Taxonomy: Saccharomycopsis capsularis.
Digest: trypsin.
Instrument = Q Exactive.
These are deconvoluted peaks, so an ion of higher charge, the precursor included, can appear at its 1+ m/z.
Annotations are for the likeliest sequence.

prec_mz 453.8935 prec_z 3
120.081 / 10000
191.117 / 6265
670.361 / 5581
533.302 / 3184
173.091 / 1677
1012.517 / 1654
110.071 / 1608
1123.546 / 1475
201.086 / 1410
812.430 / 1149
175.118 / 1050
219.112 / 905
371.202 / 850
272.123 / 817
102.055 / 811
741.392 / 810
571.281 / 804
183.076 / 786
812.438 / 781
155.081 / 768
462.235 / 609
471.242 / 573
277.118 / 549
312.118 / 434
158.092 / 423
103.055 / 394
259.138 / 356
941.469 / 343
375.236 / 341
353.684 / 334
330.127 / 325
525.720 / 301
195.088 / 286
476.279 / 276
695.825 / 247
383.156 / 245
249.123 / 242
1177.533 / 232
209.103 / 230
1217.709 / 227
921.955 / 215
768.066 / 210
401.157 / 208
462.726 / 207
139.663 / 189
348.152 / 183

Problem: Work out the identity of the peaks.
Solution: y1 +R = 175.12, y3 +VT = 375.24, y4 +T = 476.28, y5 +G = 533.30, y6 +H = 670.36, y7 +A = 741.39, y7++ = 371.20, y8 +A = 812.44, y9 +E = 941.47, y9++ = 471.24, y10 +A = 1012.52, y11++ +E = 571.28, b2 +AF = 219.11, b3 +E = 348.15, y1-NH3 = 158.09, y2-NH3 = 259.14, y9-H2O++ = 462.24, y9-NH3++ = 462.73, y11-H2O = 1123.55, a2 = 191.12, int EA-CO = 173.09, int EA-H2O = 183.08, int HG = 195.09, int EA = 201.09, int AH = 209.10, int FE-CO = 249.12, int AEA = 272.12, int FE = 277.12, int EAE-H2O = 312.12, int EAE = 330.13, E immonium = 102.06, H immonium = 110.07, F immonium = 120.08

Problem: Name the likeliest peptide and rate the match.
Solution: AFEAEAAHGTVTR
Estimated confidence: firm

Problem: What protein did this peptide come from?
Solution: Isocitrate dehydrogenase [NADP] (DASC09_058140, A0AAV5QV52, Saccharomycopsis crataegensis), residues 303 to 315.

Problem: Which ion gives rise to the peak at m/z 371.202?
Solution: At m/z 371.202: y7++, corresponding to the last 7 residues (AHGTVTR), charge 2+.

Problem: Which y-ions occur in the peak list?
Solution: y1, y3, y4, y5, y6, y7, y8, y9, y10 and y11.

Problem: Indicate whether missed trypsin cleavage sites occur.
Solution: None were missed.